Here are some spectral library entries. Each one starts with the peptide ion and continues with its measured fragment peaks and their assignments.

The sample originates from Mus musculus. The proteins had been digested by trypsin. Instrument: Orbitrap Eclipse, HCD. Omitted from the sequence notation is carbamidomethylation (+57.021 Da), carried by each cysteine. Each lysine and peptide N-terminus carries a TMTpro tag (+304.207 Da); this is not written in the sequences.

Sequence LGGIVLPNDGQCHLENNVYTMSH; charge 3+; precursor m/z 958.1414
Masse 110.072 Int. 48 H immonium
Masse 136.076 Int. 9 Y immonium
Masse 156.077 Int. 86 y(1)
Masse 181.601 Int. 20
Masse 225.099 Int. 23 y(2)-18
Masse 243.109 Int. 58 y(2)
Masse 298.097 Int. 7 int CH
Masse 327.130 Int. 7 int PND
Masse 374.150 Int. 18 y(3)
Masse 390.304 Int. 10 a(1)
Masse 401.178 Int. 7
Masse 418.299 Int. 28 b(1)
Masse 475.197 Int. 21 y(4)
Masse 475.320 Int. 11 b(2)
Masse 512.210 Int. 8 int PNDGQ
Masse 532.342 Int. 40 b(3)
Masse 617.431 Int. 24 a(4)
Masse 638.260 Int. 19 y(5)
Masse 645.426 Int. 86 b(4)
Masse 744.494 Int. 100 b(5)
Masse 809.301 Int. 7
Masse 829.583 Int. 8 a(6)
Masse 833.439 Int. 10 b(13)(2+)
Masse 857.578 Int. 94 b(6)
Masse 889.981 Int. 7 b(14)(2+)
Masse 922.384 Int. 9
Masse 954.504 Int. 7 b(15)(2+)
Masse 955.003 Int. 11 b(15)(2+) iso1
Masse 965.413 Int. 8 y(8)
Masse 1011.528 Int. 8 b(16)(2+)
Masse 1051.425 Int. 7
Masse 1068.544 Int. 14 b(17)(2+)
Masse 1069.045 Int. 27 b(17)(2+) iso1
Masse 1094.456 Int. 8 y(9)
Masse 1118.080 Int. 8 b(18)(2+)
Masse 1118.580 Int. 16 b(18)(2+) iso1
Masse 1183.699 Int. 14 b(9)
Masse 1207.539 Int. 7 y(10)
Masse 1279.512 Int. 13
Masse 1378.579 Int. 9
Confidence in the match: very high, 99%

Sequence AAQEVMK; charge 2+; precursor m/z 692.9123
Masse 181.605 Int. 7
Masse 230.170 Int. 21
Masse 232.177 Int. 3
Masse 233.180 Int. 16
Masse 305.215 Int. 20 intact tag
Masse 348.257 Int. 14 a(1)
Masse 367.189 Int. 5
Masse 376.252 Int. 39 b(1)
Masse 388.288 Int. 8
Masse 419.294 Int. 5 a(2)
Masse 447.289 Int. 25 b(2)
Masse 451.320 Int. 43 y(1)
Masse 547.353 Int. 5 a(3)
Masse 575.347 Int. 23 b(3)
Masse 582.361 Int. 39 y(2)
Masse 676.395 Int. 9 a(4)
Masse 681.429 Int. 25 y(3)
Masse 683.904 Int. 4 prec-18(2+)
Masse 704.390 Int. 62 b(4)
Masse 775.463 Int. 8 a(5)
Masse 792.462 Int. 4 y(4)-18
Masse 803.458 Int. 52 b(5)
Masse 810.472 Int. 20 y(4)
Masse 848.431 Int. 4
Masse 921.504 Int. 5 y(5)-17
Masse 934.500 Int. 29 b(6)
Masse 938.530 Int. 16 y(5)
Masse 952.511 Int. 5
Masse 991.501 Int. 3
Masse 1009.567 Int. 25 y(6)
Masse 1080.605 Int. 16
Masse 1152.638 Int. 11
Masse 1155.650 Int. 13
Masse 1205.664 Int. 5
Masse 1206.654 Int. 9
Masse 1211.677 Int. 5
Masse 1212.674 Int. 7
Masse 1223.676 Int. 100
Masse 1227.687 Int. 35
Masse 1229.695 Int. 56
Confidence in the match: very high, 99%